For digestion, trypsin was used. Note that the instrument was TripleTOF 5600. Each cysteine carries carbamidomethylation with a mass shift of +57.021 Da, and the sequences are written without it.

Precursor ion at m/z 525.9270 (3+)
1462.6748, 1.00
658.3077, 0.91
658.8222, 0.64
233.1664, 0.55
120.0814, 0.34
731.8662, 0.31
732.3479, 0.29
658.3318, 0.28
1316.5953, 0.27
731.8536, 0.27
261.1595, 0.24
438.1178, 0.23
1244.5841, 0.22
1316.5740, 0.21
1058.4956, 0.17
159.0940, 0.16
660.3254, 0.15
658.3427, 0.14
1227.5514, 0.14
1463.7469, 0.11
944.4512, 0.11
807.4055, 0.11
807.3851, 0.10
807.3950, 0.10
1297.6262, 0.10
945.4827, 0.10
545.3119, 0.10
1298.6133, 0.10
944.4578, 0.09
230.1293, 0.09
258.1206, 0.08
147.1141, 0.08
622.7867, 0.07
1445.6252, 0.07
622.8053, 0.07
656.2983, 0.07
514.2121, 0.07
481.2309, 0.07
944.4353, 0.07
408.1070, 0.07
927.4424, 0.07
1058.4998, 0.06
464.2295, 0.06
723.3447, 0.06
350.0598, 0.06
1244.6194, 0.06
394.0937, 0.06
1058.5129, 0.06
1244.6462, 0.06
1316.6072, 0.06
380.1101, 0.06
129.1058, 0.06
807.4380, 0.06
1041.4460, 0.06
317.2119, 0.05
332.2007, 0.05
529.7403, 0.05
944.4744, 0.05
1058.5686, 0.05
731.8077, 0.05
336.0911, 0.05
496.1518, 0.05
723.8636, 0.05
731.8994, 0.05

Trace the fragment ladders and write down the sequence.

The neutral mass of the precursor (m/z 525.9270, 3+) is 1574.759 Da.

We read the y series from the C-terminus, starting from water plus a proton (19.018):
y1 147.1141: +128.0963 = K
y 545.3119: +398.1978 = unidentified residues
y 660.3254: +115.0135 = D
y 807.3950: +147.0696 = F
y 944.4578: +137.0628 = H
y 1058.4998: +114.0420 = N
y 1244.5841: +186.0843 = W
y 1462.6748: +218.0907 = possibly A + F, or A + M(+15.99), or M + S (order not shown)
Final y -> MH+: 113.09 = L/I

b fragments, read from the N-terminus, starting with one proton (1.007):
b2 261.1595: +260.1522 = possibly F + L/I (order not shown)
b3 332.2007: +71.0412 = A
b 1316.5740: +984.3733 = unidentified residues
Step from the last b ion to MH+ less water: 241.18 = possibly K + L/I (order not shown)

Across the two ladders, b 261.1595 to the complement of y 1462.6748: 147.06 = F
Across the two ladders, b 1316.5740 to the complement of y 545.3119: 285.11 = unidentified residues
Across the two ladders, b 1316.5740 to the complement of y 147.1141: 113.09 = L/I

Sequence with mass gaps: LFAWNHFD[285.11 Da]LK. Leu and Ile weigh the same, so both are written L.

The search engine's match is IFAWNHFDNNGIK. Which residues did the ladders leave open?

NNG weighs 285.107, for the gap of 285.11.
The whole peptide comes to 1574.763 Da, against 1574.759 measured.

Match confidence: confident
Annotation: y1 147.1141; y5 545.3119; y6 660.3254; y7 807.3950; y8 944.4578; y9 1058.4998; y10 1244.5841; y10 2+ 622.7867; y11 2+ 658.3077; y12 1462.6748; y12 2+ 731.8536; b2 261.1595; b3 332.2007; b11 1316.5740; y8-NH3 927.4424; y10-NH3 1227.5514; y11-H2O 1297.6262; y11-NH3 1298.6133; y12-NH3 2+ 723.3447; a2 233.1664; Imm-F 120.0814; Imm-W 159.0940